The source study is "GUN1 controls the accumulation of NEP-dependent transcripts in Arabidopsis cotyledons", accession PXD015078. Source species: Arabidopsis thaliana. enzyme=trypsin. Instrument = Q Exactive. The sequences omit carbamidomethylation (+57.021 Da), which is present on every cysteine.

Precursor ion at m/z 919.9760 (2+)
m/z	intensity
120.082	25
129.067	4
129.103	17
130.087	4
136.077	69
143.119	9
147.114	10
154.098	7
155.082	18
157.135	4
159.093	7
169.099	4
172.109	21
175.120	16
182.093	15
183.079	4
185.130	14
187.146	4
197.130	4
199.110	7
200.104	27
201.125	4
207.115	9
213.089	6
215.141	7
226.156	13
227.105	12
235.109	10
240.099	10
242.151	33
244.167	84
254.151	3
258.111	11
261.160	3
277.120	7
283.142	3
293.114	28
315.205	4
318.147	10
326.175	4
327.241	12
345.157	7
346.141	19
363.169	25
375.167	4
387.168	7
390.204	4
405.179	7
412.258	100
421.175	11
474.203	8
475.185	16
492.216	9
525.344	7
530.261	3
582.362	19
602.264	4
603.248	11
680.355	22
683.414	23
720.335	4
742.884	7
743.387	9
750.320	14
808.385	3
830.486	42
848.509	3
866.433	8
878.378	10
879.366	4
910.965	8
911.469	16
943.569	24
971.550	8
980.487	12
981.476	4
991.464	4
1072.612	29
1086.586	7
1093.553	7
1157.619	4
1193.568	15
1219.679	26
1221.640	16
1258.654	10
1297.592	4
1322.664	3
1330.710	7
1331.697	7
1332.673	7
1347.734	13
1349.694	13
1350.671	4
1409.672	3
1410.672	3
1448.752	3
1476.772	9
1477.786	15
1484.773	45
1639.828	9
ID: QAYEQFEIFTGLPAPK - very high, 99%
Mods: none | Elemental formula: C87H127N19O25 | Calculated mass: 1837.9251 Da | Mass error: +6.7 ppm | Intensity explained: 68% | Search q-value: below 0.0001 | Precursor neutral mass: 1837.937 Da | Residues the ladder does not order: Q1-A2
Interpreted peaks:
ion	m/z
F immonium	120.082
y1-H2O	129.103
y1-NH3	130.087
Y immonium	136.077
y1	147.114
internal PA	169.099
a2	172.109
b2-H2O	182.093
b2-NH3	183.079
b2	200.104
internal AY-CO	207.115
y2-H2O	226.156
internal AY	235.109
internal EQ-H2O	240.099
y2	244.167
internal EQ	258.111
internal IF	261.160
internal FE	277.120
internal YE	293.114
y3	315.205
b3-H2O	345.157
b3-NH3	346.141
b3	363.169
internal EQF-H2O	387.168
internal FEI	390.204
internal EQF	405.179
y4	412.258
internal YEQ	421.175
b4-H2O	474.203
b4-NH3	475.185
b4	492.216
y5	525.344
y6	582.362
b5-H2O	602.264
b5-NH3	603.248
y7	683.414
b6-NH3	750.320
y8	830.486
b7-H2O	878.378
b7-NH3	879.366
prec-H2O^2+	910.965
prec-NH3^2+	911.469
y9	943.569
b8-H2O	991.464
y10	1072.612
y11	1219.679
b11-NH3	1297.592
y12-NH3	1330.710
y12	1347.734
b12-H2O	1409.672
b12-NH3	1410.672
y13	1476.772
y13 isotope	1477.786